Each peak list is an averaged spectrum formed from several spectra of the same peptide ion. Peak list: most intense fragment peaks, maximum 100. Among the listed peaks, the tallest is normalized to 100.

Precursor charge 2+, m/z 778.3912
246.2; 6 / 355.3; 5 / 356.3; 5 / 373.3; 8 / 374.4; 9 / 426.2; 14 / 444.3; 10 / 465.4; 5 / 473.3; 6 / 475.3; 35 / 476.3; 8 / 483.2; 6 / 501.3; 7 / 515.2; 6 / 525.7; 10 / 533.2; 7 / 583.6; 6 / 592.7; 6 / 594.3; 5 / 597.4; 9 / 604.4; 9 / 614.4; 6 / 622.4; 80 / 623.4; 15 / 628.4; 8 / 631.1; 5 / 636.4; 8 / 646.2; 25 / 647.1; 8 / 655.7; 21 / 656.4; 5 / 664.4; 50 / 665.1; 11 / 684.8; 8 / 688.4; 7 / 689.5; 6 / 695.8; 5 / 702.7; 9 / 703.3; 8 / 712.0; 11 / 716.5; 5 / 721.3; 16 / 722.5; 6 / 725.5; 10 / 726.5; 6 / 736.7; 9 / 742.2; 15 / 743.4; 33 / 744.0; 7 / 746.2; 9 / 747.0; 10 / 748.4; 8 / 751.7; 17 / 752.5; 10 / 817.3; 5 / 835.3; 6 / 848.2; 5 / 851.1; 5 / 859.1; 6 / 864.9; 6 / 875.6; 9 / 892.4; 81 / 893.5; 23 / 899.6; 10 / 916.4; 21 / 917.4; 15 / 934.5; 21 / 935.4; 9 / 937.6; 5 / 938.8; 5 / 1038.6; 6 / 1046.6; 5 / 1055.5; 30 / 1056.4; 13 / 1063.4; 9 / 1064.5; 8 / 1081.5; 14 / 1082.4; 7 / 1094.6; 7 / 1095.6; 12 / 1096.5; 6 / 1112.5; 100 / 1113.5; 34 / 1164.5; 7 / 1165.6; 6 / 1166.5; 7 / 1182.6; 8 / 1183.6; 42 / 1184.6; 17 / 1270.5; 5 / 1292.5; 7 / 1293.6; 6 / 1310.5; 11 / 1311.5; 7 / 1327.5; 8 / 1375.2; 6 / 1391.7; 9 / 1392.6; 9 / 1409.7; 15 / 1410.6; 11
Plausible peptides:
- DLGSAGYNGVFTQVK - 99%
Monoisotopic mass: 1554.7678 Da; Share of listed intensity explained: 68%; Cleavages seen: 12 of 14; Source protein: Ubiquitin-activating enzyme E1 1 (ptr3, O94609); Protein positions: 244-258
Fragment assignments: {"1112.5": "y10", "892.4": "y8", "622.4": "y5", "664.4": "b7 or y13 2+", "1183.6": "y11", "475.3": "y4", "1113.5": "y10 iso1", "1055.5": "y9", "646.2": "b7-H2O", "893.5": "y8 iso1", "934.5": "b10", "916.4": "b10-H2O", "1184.6": "y11 iso1", "721.3": "y6", "623.4": "y5 iso1", "1409.7": "b14", "1081.5": "b11", "426.2": "b5-H2O", "1056.4": "y9 iso1", "1095.6": "y10-NH3", "1310.5": "b13", "1410.6": "b14 iso1", "444.3": "b5", "604.4": "y5-H2O", "1063.4": "b11-H2O", "374.4": "y3", "1392.6": "b14-NH3", "935.4": "b10 iso1", "1391.7": "b14-H2O", "1182.6": "b12", "476.3": "y4 iso1", "647.1": "b7-H2O iso1", "1327.5": "y13", "373.3": "b4", "1164.5": "b12-H2O", "1082.4": "b11 iso1", "1292.5": "b13-H2O", "501.3": "b6", "1311.5": "b13 iso1", "1166.5": "y11-NH3", "1094.6": "y10-H2O", "473.3": "a6", "1096.5": "y10-NH3 iso1", "1038.6": "y9-NH3", "835.3": "b9", "246.2": "y2", "483.2": "b6-H2O", "356.3": "y3-H2O", "817.3": "b9-H2O", "1270.5": "y12", "355.3": "b4-H2O"}

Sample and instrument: Sampled organism(s): Schizosaccharomyces pombe. How were the ions fragmented? By CID. Fragment masses are of low resolution, good to about 0.5 m/z.